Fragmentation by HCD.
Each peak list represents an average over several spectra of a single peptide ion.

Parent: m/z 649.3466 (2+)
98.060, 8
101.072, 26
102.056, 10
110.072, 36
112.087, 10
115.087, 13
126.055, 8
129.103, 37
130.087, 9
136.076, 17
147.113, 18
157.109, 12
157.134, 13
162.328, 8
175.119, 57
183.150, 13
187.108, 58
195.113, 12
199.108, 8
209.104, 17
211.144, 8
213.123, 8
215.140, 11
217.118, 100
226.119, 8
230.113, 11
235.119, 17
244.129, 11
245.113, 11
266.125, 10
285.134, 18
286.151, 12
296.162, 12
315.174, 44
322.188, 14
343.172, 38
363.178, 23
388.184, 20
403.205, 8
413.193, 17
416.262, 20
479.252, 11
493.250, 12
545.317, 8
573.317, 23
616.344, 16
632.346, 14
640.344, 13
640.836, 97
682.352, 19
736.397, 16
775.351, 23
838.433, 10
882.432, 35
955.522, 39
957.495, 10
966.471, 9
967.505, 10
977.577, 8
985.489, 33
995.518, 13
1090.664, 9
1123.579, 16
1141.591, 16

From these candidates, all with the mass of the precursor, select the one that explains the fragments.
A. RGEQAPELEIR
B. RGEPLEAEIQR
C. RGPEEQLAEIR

B fits best. Matched b and y ions by option: 5 for A, 10 for B and 4 for C.

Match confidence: 0.99
Fragment assignments: 101.07 = Imm-Q | 102.06 = Imm-E | 112.09 = Imm-R-NH3 | 157.11 = y1-H2O | 175.12 = y1 | 286.15 = y2-NH3 | 315.17 = a3 | 343.17 = b3 | 416.26 = y3 | 616.34 = y5 | 640.34 = precursor-H2O++ | 640.84 = precursor-NH3++ | 682.35 = b6 | 882.43 = b8 | 955.52 = y8 | 995.52 = b9 | 1123.58 = b10 | 1141.59 = y10